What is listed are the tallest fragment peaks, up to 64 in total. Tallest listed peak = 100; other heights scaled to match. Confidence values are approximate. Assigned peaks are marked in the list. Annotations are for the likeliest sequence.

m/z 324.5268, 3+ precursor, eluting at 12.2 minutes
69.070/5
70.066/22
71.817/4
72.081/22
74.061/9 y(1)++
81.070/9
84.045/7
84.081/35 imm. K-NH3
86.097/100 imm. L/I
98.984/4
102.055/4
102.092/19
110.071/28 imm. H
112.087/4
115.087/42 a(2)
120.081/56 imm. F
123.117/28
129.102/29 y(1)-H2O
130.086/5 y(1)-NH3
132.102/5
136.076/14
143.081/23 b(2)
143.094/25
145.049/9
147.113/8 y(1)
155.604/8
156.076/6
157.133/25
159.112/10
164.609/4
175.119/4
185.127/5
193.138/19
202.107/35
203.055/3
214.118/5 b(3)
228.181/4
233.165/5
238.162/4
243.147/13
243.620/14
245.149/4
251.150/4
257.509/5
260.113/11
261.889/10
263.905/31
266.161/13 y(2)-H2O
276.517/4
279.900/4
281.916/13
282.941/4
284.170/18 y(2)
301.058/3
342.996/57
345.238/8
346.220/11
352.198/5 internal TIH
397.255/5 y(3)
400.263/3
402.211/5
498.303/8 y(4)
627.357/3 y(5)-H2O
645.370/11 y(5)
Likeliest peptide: AAALFTIHK, high
PTMs: none | Intensity explained: 44% | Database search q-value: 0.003 | From protein: Nck-associated protein 1 (NCKAP1, Q9Y2A7) | Residues: 1040-1048 | Organism: Homo sapiens | Measured neutral mass: 970.559 Da | Order taken from the database: none

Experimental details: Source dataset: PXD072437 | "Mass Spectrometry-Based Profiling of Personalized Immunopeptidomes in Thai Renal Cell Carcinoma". The sample comes from Homo sapiens. The peptides were analyzed without enzymatic digestion. The peptides were measured on Q Exactive HF.